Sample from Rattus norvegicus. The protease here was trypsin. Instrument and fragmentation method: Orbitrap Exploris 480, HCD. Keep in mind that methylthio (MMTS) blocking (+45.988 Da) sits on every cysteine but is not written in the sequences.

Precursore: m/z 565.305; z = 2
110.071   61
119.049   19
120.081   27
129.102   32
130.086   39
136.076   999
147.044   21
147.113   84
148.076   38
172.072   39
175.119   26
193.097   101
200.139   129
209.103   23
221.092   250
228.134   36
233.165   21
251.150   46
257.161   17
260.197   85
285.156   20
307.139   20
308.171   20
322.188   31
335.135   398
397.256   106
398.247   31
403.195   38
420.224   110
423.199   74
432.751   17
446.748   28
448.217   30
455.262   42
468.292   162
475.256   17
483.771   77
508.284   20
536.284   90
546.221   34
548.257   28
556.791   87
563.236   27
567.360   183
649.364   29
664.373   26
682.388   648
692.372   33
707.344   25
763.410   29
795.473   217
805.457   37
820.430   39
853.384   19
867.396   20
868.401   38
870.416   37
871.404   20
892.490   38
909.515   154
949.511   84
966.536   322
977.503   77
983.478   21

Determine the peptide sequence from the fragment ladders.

At charge 2+, a precursor m/z of 565.305 gives a neutral mass of 1128.595 Da.

y-ion ladder, read starting at the C-terminus, from H2O plus a proton (19.018):
y1 147.113: +128.095 = K
y2 260.197: +113.084 = L/I
y3 397.256: +137.059 = H
y4 468.292: +71.036 = A
y5 567.360: +99.068 = V
y6 682.388: +115.028 = D
y7 795.473: +113.085 = L/I
y8 909.515: +114.042 = N
y9 966.536: +57.021 = G
The last y ion falls 163.07 short of MH+, which corresponds to Y

b series | from N-terminus | start H+ (1.007):
b2 221.092: +220.085 = a gap that may be G + Y (this step gives no order)
b3 335.135: +114.043 = N
b4 448.217: +113.082 = L/I
b(n) 870.416: +422.199 = a gap, not read here
Delta mass, final b ion to full peptide (MH+ minus water): 241.18 = a gap that may be K + L/I (this step gives no order)

Calculated mass 1128.593 Da; matched peptide YGNIDVAHLK. The masses do not tell L from I, so that choice is not read from the ladders.

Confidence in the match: very high, 99%
Assignments:
ion	m/z
imm Y	136.076
y6	682.388
b3	335.135
y9	966.536
b2	221.092
y7	795.473
y5	567.360
y4	468.292
y8	909.515
int NI-CO	200.139
a4	420.224
y3	397.256
a2	193.097
precursor-NH3^2	556.791
y2	260.197
y1	147.113
y9-NH3	949.511
y9^2	483.771
int DVAH	423.199
imm H	110.071
int HL	251.150
y8^2	455.262
y1-NH3	130.086
int GN	172.072
y8-NH3	892.490
b8	870.416
int NI	228.134
b5-NH3	546.221
y1-H2O	129.102
int AHL	322.188
b4	448.217
y8-NH3^2	446.748
y6-H2O	664.373
int AH	209.103
int GNI	285.156
a3	307.139
int VAH	308.171
b8-NH3	853.384
y9-NH3^2	475.256